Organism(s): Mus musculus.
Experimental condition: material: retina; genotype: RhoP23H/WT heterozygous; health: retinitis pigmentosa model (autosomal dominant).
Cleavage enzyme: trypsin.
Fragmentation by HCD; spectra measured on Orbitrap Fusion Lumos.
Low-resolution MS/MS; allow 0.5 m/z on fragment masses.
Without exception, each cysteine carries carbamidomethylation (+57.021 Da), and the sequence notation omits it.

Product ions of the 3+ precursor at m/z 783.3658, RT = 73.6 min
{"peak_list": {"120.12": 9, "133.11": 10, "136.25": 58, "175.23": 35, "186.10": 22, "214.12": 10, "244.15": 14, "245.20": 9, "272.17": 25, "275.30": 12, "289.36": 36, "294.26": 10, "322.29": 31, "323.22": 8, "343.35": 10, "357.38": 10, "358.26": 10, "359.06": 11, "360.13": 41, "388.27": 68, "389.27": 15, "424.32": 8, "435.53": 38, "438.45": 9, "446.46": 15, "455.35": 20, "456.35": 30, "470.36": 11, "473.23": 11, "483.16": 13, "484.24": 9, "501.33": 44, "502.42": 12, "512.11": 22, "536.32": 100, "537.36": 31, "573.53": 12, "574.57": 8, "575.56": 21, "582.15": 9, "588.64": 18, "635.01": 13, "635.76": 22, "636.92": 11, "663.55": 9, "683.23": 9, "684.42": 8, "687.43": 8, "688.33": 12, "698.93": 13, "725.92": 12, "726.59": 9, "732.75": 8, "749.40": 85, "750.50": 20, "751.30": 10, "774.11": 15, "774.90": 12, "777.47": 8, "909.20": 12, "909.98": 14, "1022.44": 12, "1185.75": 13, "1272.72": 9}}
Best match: SSNVLSEDQDSYLCNVTLFR at M+1
Estimated confidence: 75%
Also possible: SSNVLSEDQ[Deamidated]DSYLCNVTLFR (10%)
Source protein: V-type proton ATPase subunit C 1 (Atp6v1c1, Q9Z1G3)
Residues: 212-231
Protein's organism: Mus musculus
Measured neutral mass: 2347.076 Da (M+1 peak)
Explained peaks under the best match: 120.12 Imm-F; 136.25 Imm-Y; 175.23 y1; 272.17 b3-NH3; 289.36 b3; 322.29 y2; 388.27 b4; 389.27 b4+i; 435.53 y3; 455.35 y7^2; 501.33 b5; 502.42 b5+i; 512.11 y8^2; 536.32 y4; 537.36 y4+i; 582.15 b11^2; 663.55 b12^2; 749.40 y6; 750.50 y6+i; 777.47 parent-H2O^3; 1022.44 y8; 1185.75 y9; 1272.72 y10